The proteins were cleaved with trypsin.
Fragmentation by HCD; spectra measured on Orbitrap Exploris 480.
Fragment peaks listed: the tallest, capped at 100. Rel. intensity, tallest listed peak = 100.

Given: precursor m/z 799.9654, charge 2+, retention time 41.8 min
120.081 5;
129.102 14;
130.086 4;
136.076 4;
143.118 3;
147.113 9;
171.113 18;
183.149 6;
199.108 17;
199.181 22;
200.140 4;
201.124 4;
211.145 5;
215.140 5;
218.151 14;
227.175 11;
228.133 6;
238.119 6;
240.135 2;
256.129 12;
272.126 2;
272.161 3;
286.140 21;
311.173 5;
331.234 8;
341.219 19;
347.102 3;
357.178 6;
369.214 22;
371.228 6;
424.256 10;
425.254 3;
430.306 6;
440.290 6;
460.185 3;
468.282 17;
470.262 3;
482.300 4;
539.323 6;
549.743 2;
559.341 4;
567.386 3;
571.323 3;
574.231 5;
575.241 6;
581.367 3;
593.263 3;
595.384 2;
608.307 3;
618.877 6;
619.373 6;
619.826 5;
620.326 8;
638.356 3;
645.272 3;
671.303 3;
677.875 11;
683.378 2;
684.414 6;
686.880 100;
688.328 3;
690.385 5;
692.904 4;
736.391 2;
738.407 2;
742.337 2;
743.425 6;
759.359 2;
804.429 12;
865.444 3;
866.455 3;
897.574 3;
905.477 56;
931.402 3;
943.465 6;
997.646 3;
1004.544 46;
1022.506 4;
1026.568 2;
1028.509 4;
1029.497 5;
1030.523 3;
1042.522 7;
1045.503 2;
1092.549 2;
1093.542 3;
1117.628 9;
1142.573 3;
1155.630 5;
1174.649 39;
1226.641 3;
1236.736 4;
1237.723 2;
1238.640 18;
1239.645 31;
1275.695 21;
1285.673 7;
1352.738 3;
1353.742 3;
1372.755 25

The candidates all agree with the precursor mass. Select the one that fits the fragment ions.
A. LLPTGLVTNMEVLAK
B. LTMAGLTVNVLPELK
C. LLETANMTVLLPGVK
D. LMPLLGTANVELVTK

The answer is LLPTGLVTNMEVLAK, option A. Per candidate, the matched b and y ions number 19 for A, 4 for B, 6 for C and 2 for D.

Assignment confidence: 99%
Assigned peaks:
686.880	y(13)^2
905.477	y(8)
1004.544	y(9)
1174.649	y(11)
1372.755	y(13)
369.214	int. LPTG
199.181	a(2)
1275.695	y(12)
171.113	int. GL
199.108	int. PT
468.282	int. PTGLV
218.151	y(2)
129.102	y(1)-18
804.429	y(7)
256.129	int. PTG
677.875	y(13)-18^2
227.175	b(2)
147.113	y(1)
1117.628	y(10)
331.234	y(3)
430.306	y(4)
183.149	int. LP-28
238.119	int. PTG-18
371.228	int. TGLV
743.425	y(14)^2
690.385	y(6)
211.145	int. LP
130.086	y(1)-17
482.300	b(5)
559.341	y(5)
201.124	y(2)-17
200.140	y(2)-18
272.161	int. TGL
638.356	y(12)^2
143.118	int. GL-28
567.386	a(6)
595.384	b(6)